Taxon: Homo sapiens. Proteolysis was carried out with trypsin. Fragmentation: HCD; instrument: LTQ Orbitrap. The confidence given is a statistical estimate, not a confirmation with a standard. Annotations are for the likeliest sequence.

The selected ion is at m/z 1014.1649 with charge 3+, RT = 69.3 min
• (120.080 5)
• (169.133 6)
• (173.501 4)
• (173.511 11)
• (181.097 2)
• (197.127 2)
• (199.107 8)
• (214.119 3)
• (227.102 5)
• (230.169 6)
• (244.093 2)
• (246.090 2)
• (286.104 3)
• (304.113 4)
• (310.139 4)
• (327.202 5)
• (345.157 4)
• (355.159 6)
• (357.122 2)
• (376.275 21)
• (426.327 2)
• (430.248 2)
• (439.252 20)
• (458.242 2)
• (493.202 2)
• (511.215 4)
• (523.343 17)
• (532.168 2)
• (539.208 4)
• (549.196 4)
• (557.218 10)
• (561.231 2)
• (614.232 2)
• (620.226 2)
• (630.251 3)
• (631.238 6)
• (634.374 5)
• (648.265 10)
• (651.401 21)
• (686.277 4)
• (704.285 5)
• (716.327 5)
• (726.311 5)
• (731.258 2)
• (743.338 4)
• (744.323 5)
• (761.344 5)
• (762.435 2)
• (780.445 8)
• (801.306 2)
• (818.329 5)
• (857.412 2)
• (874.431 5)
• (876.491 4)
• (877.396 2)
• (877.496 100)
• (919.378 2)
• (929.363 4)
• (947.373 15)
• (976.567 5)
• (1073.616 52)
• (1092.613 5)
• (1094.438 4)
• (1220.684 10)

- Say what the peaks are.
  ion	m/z
y1	376.275
y2	523.343
y3	651.401
y4	780.445
y5	877.496
y5++	439.252
y6	976.567
y7	1073.616
y8	1220.684
b3	304.113
b5	549.196
b6	648.265
b7	761.344
b8	874.431
y3-NH3	634.374
y4-H2O	762.435
y5-H2O++	430.248
b3-H2O	286.104
b5-NH3	532.168
b6-H2O	630.251
b6-NH3	631.238
b7-H2O	743.338
b7-NH3	744.323
b8-NH3	857.412
internal PV-CO	169.133
internal PT-H2O	181.097
internal PV	197.127
internal PT	199.107
internal NV	214.119
internal PE	227.102
internal NE	244.093
internal MN	246.090
internal NVL	327.202
internal MNV	345.157
internal PEQ	355.159
internal MNVL	458.242
internal PTEGGD	557.218
imm F	120.080
intact tag	230.169

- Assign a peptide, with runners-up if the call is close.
  SSEMNVLIPTEGGDFNEFPVPEQFK[+229.1629] (99%)

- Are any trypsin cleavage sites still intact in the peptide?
  There are none.

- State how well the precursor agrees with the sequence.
  The calculated m/z equals 1014.1652; accordingly, the error equals -0.3 ppm.

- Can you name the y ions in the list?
  y1, y2, y3, y4, y5, y6, y7 and y8.

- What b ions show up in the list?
  b3, b5, b6, b7 and b8.